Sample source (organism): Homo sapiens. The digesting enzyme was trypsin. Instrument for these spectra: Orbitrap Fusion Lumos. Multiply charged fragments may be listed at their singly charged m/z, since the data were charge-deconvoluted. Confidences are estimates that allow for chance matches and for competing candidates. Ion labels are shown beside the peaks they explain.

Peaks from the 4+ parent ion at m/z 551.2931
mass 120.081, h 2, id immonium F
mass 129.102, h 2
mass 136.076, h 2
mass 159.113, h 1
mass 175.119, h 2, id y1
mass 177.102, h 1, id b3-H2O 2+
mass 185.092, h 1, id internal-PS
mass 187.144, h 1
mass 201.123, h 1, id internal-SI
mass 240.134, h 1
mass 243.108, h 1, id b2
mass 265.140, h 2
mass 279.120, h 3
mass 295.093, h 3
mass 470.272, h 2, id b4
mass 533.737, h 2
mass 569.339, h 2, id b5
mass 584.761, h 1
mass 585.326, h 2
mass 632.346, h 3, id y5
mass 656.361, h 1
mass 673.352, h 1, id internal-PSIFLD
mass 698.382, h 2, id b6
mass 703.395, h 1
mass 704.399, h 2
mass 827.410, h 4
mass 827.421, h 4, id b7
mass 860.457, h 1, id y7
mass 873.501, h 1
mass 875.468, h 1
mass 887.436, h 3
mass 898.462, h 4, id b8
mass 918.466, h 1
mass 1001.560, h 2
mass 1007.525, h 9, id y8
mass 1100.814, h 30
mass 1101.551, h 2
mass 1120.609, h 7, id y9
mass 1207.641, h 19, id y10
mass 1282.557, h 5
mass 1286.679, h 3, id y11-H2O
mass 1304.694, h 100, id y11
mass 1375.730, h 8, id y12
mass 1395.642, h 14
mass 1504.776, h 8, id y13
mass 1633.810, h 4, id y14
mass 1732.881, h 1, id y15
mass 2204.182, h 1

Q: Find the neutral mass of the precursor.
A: 2201.143 Da, obtained as 4 × (m/z − 1.00728).

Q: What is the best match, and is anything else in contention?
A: NQKVVEEAPSIFLDAETRR
Probability: 99%
Runners-up: none in contention

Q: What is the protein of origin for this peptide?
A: Propionyl-CoA carboxylase alpha chain, mitochondrial (PCCA, P05165), residues 296 to 314.

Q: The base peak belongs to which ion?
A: m/z 1304.694 is assigned as y11, that is, the last 11 residues (PSIFLDAETRR), charge 1+.

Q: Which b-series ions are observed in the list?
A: b2, b4, b5, b6, b7 and b8.